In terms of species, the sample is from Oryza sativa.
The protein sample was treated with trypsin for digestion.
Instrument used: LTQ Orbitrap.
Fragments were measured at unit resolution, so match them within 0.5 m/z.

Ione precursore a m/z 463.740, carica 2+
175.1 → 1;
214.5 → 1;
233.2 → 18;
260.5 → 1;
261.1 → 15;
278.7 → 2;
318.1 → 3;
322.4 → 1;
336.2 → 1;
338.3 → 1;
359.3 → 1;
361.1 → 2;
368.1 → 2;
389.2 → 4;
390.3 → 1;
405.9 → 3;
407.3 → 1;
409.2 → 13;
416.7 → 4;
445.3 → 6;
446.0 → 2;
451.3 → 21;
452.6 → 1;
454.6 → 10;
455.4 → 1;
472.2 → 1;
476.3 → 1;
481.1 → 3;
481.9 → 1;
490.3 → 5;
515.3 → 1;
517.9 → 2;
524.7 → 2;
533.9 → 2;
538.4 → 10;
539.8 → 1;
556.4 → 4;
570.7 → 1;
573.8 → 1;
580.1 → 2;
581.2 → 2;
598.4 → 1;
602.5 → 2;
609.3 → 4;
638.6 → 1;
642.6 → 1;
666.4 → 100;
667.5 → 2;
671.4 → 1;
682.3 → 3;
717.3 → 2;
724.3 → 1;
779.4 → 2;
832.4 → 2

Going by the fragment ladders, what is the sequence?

The 2+ precursor at m/z 463.740 corresponds to a neutral mass of 925.465 Da.

Starting from water plus a proton (19.018), the y series reads from the C-terminus:
y(n) 409.2: +390.2 = a stretch that the mass alone does not identify
y(n) 538.4: +129.2 = E
y(n) 609.3: +70.9 = A
y(n) 666.4: +57.1 = G
y(n) 779.4: +113.0 = L/I
Beyond the last y ion, up to the whole peptide (MH+): 147.1 = F

Series: b; read from: N-terminus; start: a proton (1.007):
b2 261.1: +260.1 = a gap consistent with E + M, or F + L/I, or L/I + M(+15.99), or P + Y
b3 318.1: +57.0 = G
b4 389.2: +71.1 = A

So far the sequence reads FLGAE[390.2 Da], with masses in place of the unread parts. Read L as L or I.

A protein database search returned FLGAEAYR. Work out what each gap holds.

AYR accounts for the 390.2 gap (calc. 390.202).
Its calculated mass is 925.466 Da, and the precursor gives 925.465.

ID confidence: confident, 99%
Identified fragments: 409.2 y3 +AYR, 538.4 y4 +E, 609.3 y5 +A, 666.4 y6 +G, 779.4 y7 +L, 261.1 b2 +FL, 318.1 b3 +G, 389.2 b4 +A, 233.2 a2, 361.1 a4, 490.3 a5, 454.6 p-H2O^2+, 390.3 b4 13C, 667.5 y6 13C